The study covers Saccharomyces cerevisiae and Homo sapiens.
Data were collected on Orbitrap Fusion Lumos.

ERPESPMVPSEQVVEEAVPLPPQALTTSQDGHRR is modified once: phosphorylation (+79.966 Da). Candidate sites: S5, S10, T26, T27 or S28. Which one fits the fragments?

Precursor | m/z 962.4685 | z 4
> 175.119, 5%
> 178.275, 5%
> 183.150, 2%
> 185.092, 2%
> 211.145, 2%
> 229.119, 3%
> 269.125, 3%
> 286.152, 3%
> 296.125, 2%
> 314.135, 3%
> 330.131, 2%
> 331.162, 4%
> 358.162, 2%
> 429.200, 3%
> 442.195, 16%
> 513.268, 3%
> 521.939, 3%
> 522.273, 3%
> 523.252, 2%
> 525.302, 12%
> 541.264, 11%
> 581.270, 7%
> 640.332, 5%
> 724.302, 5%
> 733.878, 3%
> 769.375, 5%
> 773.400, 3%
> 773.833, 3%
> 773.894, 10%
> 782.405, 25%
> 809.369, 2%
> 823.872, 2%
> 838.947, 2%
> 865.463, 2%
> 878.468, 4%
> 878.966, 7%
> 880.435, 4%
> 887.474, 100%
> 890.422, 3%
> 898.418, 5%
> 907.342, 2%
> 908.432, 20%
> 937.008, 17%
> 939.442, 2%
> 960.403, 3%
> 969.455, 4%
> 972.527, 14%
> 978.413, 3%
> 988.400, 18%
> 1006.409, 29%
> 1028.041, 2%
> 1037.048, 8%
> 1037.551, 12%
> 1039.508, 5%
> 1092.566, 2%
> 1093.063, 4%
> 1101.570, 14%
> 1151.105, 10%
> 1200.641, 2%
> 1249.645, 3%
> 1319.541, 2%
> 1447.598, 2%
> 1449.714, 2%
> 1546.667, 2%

ion(s): b7 at 907.342 and b8 at 1006.409 | fits: S5 | does not fit: S10. y14++ at 782.405, y16++ at 887.474 and b8 at 1006.409 can be explained by S5 but not by T26. Agreement with y14++ at 782.405, y16++ at 887.474 and b8 at 1006.409 is found for S5 but not for T27. It is on S5, making the peptide ERPES(ph)PMVPSEQVVEEAVPLPPQALTTSQDGHRR.

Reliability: 0.99
Marked peaks:
175.119  y1
183.150  PL-CO internal
185.092  PS internal
211.145  PL internal
229.119  VE internal
269.125  b2-NH3
286.152  b2
296.125  PSE-H2O internal
314.135  PSE internal
330.131  EEA internal
358.162  VEE internal
429.200  VEEA internal
442.195  PSEQ internal
521.939  y14+++
522.273  y14+++ isotope
525.302  y4
541.264  PSEQV internal
581.270  b5-H3PO4
640.332  y5
724.302  b12++
733.878  y13++
773.400  y14-H2O++
773.833  b13++
773.894  y14-NH3++
782.405  y14++
809.369  b7-H3PO4
838.947  y15++
878.468  y16-H2O++
878.966  y16-NH3++
887.474  y16++
907.342  b7
908.432  b8-H3PO4
937.008  y17++
939.442  y8-NH3
972.527  y18++
978.413  a8
988.400  b8-H2O
1006.409  b8
1028.041  y19-H2O++
1037.048  y19++
1037.551  y19++ isotope
1039.508  y9-H2O
1092.566  y20-H2O++
1093.063  y20-NH3++
1101.570  y20++
1151.105  y21++
1200.641  y22++
1319.541  b11
1447.598  b12
1449.714  y13-NH3
1546.667  b13